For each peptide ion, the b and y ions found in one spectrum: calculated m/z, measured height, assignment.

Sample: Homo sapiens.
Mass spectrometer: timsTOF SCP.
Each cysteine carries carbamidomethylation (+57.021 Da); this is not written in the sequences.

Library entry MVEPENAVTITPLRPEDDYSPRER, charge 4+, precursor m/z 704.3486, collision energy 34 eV
231.116	232	b2+
360.159	268	b3+
404.209	700	y6++
457.212	165	b4+
460.263	113	y3+
461.723	345	y7++
519.236	185	y8++
557.315	999	y4+
632.284	309	y10++
644.347	124	y5+
700.297	247	b6+
766.876	237	y12++
771.334	139	b7+
807.411	170	y6+
815.403	360	y13++
865.926	113	y14++
922.438	196	y7+
922.469	288	y15++
972.992	330	y16++
1022.527	314	y17++
1037.465	103	y8+
1058.045	216	y18++
1228.114	397	y21++

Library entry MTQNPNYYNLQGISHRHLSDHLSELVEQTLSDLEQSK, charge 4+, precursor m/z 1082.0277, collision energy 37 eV
362.203	262	y3+
475.197	500	b4+
491.246	300	y4+
604.330	837	y5+
719.357	999	y6+
806.389	312	y7+
919.473	612	y8+
1020.521	575	y9+

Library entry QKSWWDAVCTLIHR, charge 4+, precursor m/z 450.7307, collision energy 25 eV
312.178	895	y2+
344.193	337	b3+
425.262	674	y3+
449.750	999	y7++
485.269	732	y8++
538.346	918	y4+
639.394	767	y5+
799.424	441	y6+
831.378	534	b6+

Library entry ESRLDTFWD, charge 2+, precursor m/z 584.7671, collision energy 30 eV
320.124	275	y2+
373.183	186	b3+
486.267	45	b4+
568.240	230	y4+
601.294	345	b5+
702.342	601	b6+
849.410	999	b7+
1035.489	115	b8+

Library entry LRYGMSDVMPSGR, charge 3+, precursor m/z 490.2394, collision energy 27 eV
232.140	231	y2+
270.192	254	b2+
274.136	433	y5++
319.172	375	y3+
381.184	243	y7++
412.192	289	b7++
416.225	999	y4+
490.277	364	b4+
547.266	508	y5+
621.318	370	b5+
646.334	329	y6+
823.377	445	b7+
922.445	260	b8+
1053.486	491	b9+

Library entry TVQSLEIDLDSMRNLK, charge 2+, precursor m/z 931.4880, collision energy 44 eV
201.123	185	b2+
329.182	814	b3+
416.214	398	b4+
529.298	712	b5+
530.341	435	y4+
658.341	999	b6+
661.381	185	y5+
748.413	472	y6+
771.425	583	b7+
863.440	537	y7+
886.452	389	b8+
976.524	324	y8+
1091.551	213	y9+
1533.794	92	y13+

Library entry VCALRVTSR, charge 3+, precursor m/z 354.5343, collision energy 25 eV
363.199	355	y3+
401.748	651	y7++
462.267	459	y4+
481.764	999	y8++
618.368	215	y5+

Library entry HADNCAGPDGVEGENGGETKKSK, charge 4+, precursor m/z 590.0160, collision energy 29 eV
209.103	669	b2+
299.606	817	b5++
324.130	469	b3+
362.240	678	y3+
438.173	999	b4+
469.675	87	b9++
474.759	669	y9++
498.185	842	b10++
567.791	478	y11++
598.204	348	b5+
632.312	660	y12++
669.241	408	b6+
681.847	295	y13++
710.357	408	y14++
726.262	556	b7+
767.871	712	y15++
816.397	243	y16++
834.468	460	y8+
844.908	582	y17++
948.511	295	y9+
1017.463	391	y20++

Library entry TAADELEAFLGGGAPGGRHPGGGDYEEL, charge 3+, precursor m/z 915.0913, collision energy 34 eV
244.129	562	b3+
359.156	417	b4+
488.199	999	b5+
553.250	377	y4+
601.283	536	b6+
672.302	397	y13++
720.829	410	y14++
725.299	470	y6+
730.325	66	b7+
756.347	509	y15++
782.320	437	y7+
784.858	615	y16++
801.362	311	b8+
813.369	351	y17++
839.342	344	y8+
841.880	304	y18++
898.422	470	y19++
936.395	483	y9+
948.431	225	b9+
971.956	298	y20++
1007.474	318	y21++
1061.515	271	b10+
1071.996	470	y22++
1128.538	291	y23++
1193.059	146	y24++
1250.572	251	y25++
1286.091	291	y26++
1286.576	443	y12+
1303.616	172	b14+

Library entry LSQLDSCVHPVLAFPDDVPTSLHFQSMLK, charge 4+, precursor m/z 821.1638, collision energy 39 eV
260.197	478	y2+
329.182	839	b3+
391.237	584	y3+
442.266	978	b4+
445.731	223	y7++
478.269	850	y4+
502.273	988	y8++
596.313	648	y10++
606.328	404	y5+
644.325	372	b6+
644.840	797	y11++
694.374	999	y12++
710.866	372	b13++
753.396	351	y6+
784.401	808	b14++
804.356	106	b7+
832.927	330	b15++
857.927	691	y15++
890.440	850	b16++
890.455	234	y7+
931.461	606	y16++
1003.539	223	y8+
1040.483	914	b9+
1090.571	96	y9+
1502.767	117	y13+

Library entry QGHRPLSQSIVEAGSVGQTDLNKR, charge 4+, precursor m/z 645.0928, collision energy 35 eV
240.127	335	b4++
265.674	766	y4++
303.214	431	y2+
323.146	62	b3+
323.188	561	y5++
373.711	828	y6++
417.257	581	y3+
437.741	602	y7++
466.251	657	y8++
479.247	999	b4+
496.257	459	b9++
515.786	452	y9++
530.341	363	y4+
552.799	561	b10++
559.302	267	y10++
587.812	192	y11++
602.333	363	b11++
623.331	410	y12++
645.368	602	y5+
666.855	602	b12++
687.852	500	y13++
689.384	616	b6+
702.373	383	b13++
730.884	322	b14++
737.386	705	y14++
746.416	62	y6+
776.416	287	b7+
874.474	294	y7+
904.475	315	b8+
931.496	390	y8+
991.507	246	b9+
1030.564	89	y9+
1104.591	342	b10+
1117.596	383	y10+